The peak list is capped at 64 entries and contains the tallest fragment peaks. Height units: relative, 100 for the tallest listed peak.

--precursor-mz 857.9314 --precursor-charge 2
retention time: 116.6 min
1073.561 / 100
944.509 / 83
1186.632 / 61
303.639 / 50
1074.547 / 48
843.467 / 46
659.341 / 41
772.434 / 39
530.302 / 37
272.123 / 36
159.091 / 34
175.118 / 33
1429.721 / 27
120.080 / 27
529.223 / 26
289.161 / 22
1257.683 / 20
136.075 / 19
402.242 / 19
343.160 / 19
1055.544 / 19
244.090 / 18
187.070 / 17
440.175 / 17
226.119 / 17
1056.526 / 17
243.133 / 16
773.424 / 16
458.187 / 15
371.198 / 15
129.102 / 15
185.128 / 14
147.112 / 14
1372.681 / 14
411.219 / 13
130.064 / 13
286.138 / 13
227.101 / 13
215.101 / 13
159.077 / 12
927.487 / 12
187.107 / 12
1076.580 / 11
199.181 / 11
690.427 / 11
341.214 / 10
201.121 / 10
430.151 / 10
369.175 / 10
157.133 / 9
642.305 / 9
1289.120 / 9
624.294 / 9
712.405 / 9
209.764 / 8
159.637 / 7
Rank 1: ADVGDALETALEQLNR - 99%
Modified residues: none
Calculated mass: 1713.8533 Da
Bonds covered: 14 of 15
From protein: Chondroitin sulfate glucuronyltransferase (CHPF2, Q9P2E5)
Residues: 401-416
Interpreted peaks:
1073.561 / 100 = y9
944.509 / 83 = y8
1186.632 / 61 = y10
303.639 / 50 = ?
1074.547 / 48 = ?
843.467 / 46 = y7
659.341 / 41 = y5
772.434 / 39 = y6
530.302 / 37 = y4
272.123 / 36 = int. DVG
159.091 / 34 = ?
175.118 / 33 = y1
1429.721 / 27 = y13
120.080 / 27 = ?
529.223 / 26 = b6
289.161 / 22 = y2
1257.683 / 20 = y11
136.075 / 19 = ?
402.242 / 19 = y3
343.160 / 19 = b4
1055.544 / 19 = y9-H2O
244.090 / 18 = int. GDA
187.070 / 17 = b2
440.175 / 17 = b5-H2O
226.119 / 17 = ?
1056.526 / 17 = b11
243.133 / 16 = int. LE
773.424 / 16 = ?
458.187 / 15 = b5
371.198 / 15 = ?
129.102 / 15 = ?
185.128 / 14 = int. AL
147.112 / 14 = ?
1372.681 / 14 = y12
411.219 / 13 = ?
130.064 / 13 = ?
286.138 / 13 = b3
227.101 / 13 = ?
215.101 / 13 = int. DV
159.077 / 12 = a2
927.487 / 12 = y8-NH3
187.107 / 12 = int. DV-CO
1076.580 / 11 = ?
199.181 / 11 = ?
690.427 / 11 = ?
341.214 / 10 = ?
201.121 / 10 = ?
430.151 / 10 = ?
369.175 / 10 = ?
157.133 / 9 = int. AL-CO
642.305 / 9 = b7
1289.120 / 9 = ?
624.294 / 9 = b7-H2O
712.405 / 9 = ?
209.764 / 8 = ?
159.637 / 7 = ?

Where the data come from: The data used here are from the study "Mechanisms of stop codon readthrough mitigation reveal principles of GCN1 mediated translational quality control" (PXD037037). The study covers Caenorhabditis elegans and Homo sapiens. The proteins had been digested by trypsin. Precursors were fragmented using HCD; instrument: Q Exactive HF.